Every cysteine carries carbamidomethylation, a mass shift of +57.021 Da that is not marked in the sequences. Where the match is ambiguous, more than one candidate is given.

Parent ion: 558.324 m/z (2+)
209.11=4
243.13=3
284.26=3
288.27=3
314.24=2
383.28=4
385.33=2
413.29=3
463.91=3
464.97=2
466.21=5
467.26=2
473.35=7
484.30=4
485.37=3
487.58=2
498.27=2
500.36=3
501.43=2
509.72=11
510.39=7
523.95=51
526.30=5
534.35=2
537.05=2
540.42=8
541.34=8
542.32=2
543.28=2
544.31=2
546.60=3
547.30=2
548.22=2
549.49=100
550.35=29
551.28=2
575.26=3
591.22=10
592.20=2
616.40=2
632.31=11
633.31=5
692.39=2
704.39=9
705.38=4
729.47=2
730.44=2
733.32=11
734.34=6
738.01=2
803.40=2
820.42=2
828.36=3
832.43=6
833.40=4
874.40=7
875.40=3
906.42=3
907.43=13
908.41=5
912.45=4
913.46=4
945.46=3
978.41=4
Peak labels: 575.26 -> y7 | 632.31 -> y8 | 733.32 -> y9 | 832.43 -> y10 | 945.46 -> y11 | 473.35 -> y11++ | 284.26 -> b3 | 383.28 -> b4 | 484.30 -> b5 | 541.34 -> b6 | 912.45 -> b11 | 466.21 -> b5-H2O | 549.49 -> precursor-H2O++ | 467.26 -> b5-H2O 13C | 542.32 -> b6 13C | 633.31 -> y8 13C | 734.34 -> y9 13C | 833.40 -> y10 13C
Interpretation: VAIVTGGGSGIGK
Estimated confidence: high, 99%
Could also be: none found
PTMs: none; Matched intensity: 44%; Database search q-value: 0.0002; Observed mass: 1114.633 Da; Order not fixed by the main ion series: V1-A2, G7-I11, G12-K13

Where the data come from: The sample originates from Magallana gigas. Recorded for this sample: material: gill mitochondria; extract: phosphoprotein-enriched mitochondrial proteins. Protease for the digest: trypsin. Fragments were measured at unit resolution, so match them within 0.5 m/z.